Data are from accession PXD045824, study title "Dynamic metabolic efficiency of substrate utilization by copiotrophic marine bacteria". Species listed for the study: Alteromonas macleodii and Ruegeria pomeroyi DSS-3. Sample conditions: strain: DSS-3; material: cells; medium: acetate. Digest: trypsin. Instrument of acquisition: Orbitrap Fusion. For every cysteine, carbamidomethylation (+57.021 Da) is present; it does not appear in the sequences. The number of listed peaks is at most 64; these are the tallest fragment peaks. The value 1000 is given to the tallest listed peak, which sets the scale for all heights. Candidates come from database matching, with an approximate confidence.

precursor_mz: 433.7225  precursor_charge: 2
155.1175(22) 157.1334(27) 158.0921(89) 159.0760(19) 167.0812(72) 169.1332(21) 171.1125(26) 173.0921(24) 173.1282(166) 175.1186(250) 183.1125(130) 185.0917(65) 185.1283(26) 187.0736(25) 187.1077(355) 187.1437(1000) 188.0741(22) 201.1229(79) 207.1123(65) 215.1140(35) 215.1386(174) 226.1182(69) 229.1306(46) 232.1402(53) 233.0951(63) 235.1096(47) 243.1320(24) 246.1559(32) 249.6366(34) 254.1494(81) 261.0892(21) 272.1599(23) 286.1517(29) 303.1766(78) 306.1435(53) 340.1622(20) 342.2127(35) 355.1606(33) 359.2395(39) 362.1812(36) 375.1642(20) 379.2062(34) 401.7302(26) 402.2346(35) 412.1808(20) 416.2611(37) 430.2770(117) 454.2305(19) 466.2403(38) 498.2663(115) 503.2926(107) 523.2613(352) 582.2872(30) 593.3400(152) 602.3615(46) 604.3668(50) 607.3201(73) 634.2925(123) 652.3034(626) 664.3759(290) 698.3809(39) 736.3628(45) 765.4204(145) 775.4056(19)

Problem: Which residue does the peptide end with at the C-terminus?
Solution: Arginine (R).

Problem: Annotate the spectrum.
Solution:
y1-NH3: 158.0921
y1: 175.1186
a2: 187.1437
int(SF-CO): 207.1123
y2-NH3: 215.1140
b2: 215.1386
y2: 232.1402
int(SF): 235.1096
int(LE): 243.1320
y3-NH3: 362.1812
y3: 379.2062
y4: 466.2403
y5: 523.2613
y6-H2O: 634.2925
y6: 652.3034

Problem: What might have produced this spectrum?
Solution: TLEGSFGR
Est. probability: 0.99

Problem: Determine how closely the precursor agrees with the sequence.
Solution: The error is +1.2 ppm relative to the theoretical m/z of 433.7220.

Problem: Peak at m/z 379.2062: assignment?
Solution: The peak at m/z 379.2062 is assigned to y3, which represents the last 3 residues (FGR), charge 1+.